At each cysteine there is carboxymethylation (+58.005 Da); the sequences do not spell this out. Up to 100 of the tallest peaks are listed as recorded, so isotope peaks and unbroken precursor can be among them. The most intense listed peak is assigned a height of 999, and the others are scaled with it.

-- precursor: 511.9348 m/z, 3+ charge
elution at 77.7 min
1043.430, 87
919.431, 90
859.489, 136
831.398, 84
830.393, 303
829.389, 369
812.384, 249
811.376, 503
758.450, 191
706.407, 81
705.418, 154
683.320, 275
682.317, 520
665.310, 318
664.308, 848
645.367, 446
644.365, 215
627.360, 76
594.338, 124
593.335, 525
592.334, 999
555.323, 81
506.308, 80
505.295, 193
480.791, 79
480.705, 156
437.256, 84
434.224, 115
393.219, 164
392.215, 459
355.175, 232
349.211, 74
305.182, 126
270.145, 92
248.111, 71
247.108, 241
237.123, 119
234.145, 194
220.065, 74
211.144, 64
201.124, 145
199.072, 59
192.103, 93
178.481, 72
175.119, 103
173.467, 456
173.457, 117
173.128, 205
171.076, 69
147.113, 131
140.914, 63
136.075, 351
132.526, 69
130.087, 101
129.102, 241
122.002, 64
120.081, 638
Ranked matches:
1. ESRPPDFISISASK (confidence 0.99)
Modifications: none
Chemical formula: C67H108N18O23
Explained intensity: 67%
Bond coverage: 8 of 13
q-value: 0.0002
Protein: HMG box transcription factor BBX (BBX, Q8WY36)
Location: 549-562
Organism: Homo sapiens
Precursor neutral mass: 1532.783 Da
Order not shown by the fragments: E1-D6
Peaks accounted for: 592.334 = y6 | 664.308 = b6-H2O | 120.081 = imm F | 593.335 = y6 isotope | 682.317 = b6 | 811.376 = b7-H2O | 392.215 = y4 | 829.389 = b7 | 665.310 = b6-H2O isotope | 830.393 = b7 isotope | 683.320 = b6 isotope | 812.384 = b7-H2O isotope | 129.102 = y1-H2O | 355.175 = b3-H2O | 173.128 = int. IS-CO | 234.145 = y2 | 505.295 = y5 | 393.219 = y4 isotope | 705.418 = y7 | 201.124 = int. IS | 147.113 = y1 | 305.182 = y3 | 594.338 = y6 2nd isotope | 130.087 = y1-NH3 | 831.398 = b7 2nd isotope | 199.072 = b2-H2O

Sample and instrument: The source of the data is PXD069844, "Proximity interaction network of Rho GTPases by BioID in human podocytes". Source organism: Homo sapiens. Experimental condition: material: immortalized podocytes, streptavidin pulldown. Proteins were digested with trypsin. Data acquired on Orbitrap Fusion.